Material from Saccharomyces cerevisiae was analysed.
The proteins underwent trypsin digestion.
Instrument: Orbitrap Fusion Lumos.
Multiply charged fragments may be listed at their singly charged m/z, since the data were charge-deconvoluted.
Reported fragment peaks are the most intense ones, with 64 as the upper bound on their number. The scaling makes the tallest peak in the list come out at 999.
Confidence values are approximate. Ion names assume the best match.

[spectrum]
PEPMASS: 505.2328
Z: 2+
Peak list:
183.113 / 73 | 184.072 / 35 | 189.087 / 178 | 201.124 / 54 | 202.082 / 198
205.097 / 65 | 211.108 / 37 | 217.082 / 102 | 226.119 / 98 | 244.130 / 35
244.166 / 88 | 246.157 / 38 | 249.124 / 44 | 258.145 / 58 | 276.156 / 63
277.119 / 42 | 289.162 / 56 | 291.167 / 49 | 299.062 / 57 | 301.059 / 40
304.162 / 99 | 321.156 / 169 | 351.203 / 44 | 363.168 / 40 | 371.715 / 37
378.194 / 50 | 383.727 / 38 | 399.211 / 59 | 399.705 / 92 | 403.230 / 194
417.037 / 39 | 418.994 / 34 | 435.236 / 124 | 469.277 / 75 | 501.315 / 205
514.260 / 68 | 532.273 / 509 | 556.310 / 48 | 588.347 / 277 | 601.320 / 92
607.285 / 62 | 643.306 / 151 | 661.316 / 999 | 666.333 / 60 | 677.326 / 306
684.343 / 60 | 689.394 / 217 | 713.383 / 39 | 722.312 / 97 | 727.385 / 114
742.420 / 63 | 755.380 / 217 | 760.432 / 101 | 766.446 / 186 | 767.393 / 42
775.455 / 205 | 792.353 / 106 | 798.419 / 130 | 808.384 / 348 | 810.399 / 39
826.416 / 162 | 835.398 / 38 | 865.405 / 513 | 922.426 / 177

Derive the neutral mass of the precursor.
The calculation (m/z − 1.00728) × 2 returns 1008.451 Da.

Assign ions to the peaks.
y2 = 304.162; y3 = 403.230; y4 = 532.273; y5 = 661.316; y6 = 808.384; y7 = 865.405; y8 = 922.426; b3 = 202.082; y4-H2O = 514.260; y5-H2O = 643.306; b3-H2O = 184.072; int(GF) = 205.097; int(FE-CO) = 249.124; int(FE) = 277.119

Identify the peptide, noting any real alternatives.
SGGFEEVER (prob. 99%)

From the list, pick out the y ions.
y2, y3, y4, y5, y6, y7 and y8.